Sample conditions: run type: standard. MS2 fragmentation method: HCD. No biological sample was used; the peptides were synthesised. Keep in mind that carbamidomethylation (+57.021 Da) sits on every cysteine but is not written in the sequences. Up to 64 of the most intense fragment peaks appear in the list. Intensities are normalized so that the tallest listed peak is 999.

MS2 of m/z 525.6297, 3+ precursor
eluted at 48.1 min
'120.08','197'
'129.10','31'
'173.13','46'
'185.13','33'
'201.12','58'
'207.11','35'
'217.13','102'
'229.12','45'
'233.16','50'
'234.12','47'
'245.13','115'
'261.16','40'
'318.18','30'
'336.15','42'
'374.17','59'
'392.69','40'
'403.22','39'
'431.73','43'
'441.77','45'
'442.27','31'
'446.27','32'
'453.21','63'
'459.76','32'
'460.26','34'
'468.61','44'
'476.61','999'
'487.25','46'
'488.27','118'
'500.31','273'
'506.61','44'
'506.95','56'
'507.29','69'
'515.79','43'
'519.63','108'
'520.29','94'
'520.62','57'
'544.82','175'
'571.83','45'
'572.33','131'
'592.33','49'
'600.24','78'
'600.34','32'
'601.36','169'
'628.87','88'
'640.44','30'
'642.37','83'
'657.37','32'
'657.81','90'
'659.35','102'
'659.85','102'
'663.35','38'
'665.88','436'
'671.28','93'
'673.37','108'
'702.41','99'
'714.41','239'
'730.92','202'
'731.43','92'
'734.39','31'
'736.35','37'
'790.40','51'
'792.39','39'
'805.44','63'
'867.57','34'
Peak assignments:
120.08: Imm-F
217.13: a2
245.13: b2
374.17: b3
431.73: y8++
476.61: y13+++
487.25: b4
488.27: y9++
519.63: parent-H2O+++
544.82: y10++
592.33: y5
600.34: b5
601.36: y11++
657.37: y12-NH3++
663.35: y6
665.88: y12++
714.41: y13++
734.39: y7
Proposed sequence: FPEILLQAASKMAR
Chance of being right: 0.99
Calculated monoisotopic mass: 1573.8650 Da | Precursor mass error: +1.4 ppm | Explained intensity: 50% | Backbone bonds with an ion: 9 of 13